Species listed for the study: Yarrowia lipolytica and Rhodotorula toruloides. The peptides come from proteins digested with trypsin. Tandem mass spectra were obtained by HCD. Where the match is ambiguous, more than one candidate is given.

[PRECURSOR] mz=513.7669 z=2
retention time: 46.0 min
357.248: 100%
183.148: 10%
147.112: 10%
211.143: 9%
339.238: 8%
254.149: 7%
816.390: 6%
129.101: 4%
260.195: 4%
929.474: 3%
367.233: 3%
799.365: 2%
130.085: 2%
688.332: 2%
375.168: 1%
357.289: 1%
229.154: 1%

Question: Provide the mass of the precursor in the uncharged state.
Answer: 1025.519 Da [(m/z − 1.00728) × 2].

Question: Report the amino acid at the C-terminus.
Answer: Lysine, K.

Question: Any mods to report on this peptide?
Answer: Yes, N-ethylmaleimide on C7.

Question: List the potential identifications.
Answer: PLQEALC(nem)K [99%]

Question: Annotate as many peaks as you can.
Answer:
- y1, 147.112
- y2, 375.168
- y5, 688.332
- y6, 816.390
- y7, 929.474
- b2, 211.143
- y1-H2O, 129.101
- y1-NH3, 130.085
- y6-NH3, 799.365
- a2, 183.148

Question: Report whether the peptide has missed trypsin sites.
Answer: No.

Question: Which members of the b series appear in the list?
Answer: b2.